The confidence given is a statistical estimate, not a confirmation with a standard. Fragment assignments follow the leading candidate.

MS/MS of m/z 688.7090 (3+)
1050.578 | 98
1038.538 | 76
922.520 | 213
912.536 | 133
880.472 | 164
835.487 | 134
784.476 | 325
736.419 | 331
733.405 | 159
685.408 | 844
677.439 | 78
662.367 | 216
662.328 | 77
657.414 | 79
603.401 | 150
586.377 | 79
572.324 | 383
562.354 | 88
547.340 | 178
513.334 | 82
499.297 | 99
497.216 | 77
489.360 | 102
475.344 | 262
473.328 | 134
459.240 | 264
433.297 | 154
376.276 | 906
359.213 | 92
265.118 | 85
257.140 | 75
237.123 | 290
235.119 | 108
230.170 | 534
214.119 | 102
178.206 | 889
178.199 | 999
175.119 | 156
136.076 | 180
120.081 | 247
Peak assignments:
mz,ion
376.28,y1
685.41,b5
230.17,whole tag
572.32,b4
784.48,b6
459.24,b3
120.08,imm. F
662.37,y4
547.34,y3
880.47,y6
733.41,y5
433.30,y2
912.54,b7
657.41,a5
1038.54,y8
Top hit: [TMT6plex]-GGDIIVQNSAFADNGK[TMT6plex]
Est. probability: 0.99
PTMs: a TMT 6/10/11-plex tag on the N-terminus and a TMT 6/10/11-plex tag on K16; Elemental formula: C84[13C]8H148N22[15N]2O29; Monoisotopic mass: 2063.1053 Da; Intensity explained: 48%; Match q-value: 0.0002; Measured neutral mass: 2063.105 Da

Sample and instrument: The sample is from Mus musculus. Sample conditions: run type: fraction series; material: liver; genotype: Hlcs floxed; time: 24 h fasted; tmt mix: eGFP-injected control and iCre-injected Hlcs liver knockout; fraction: 2. The sample was digested using trypsin. These are HCD spectra acquired on Orbitrap Fusion Lumos.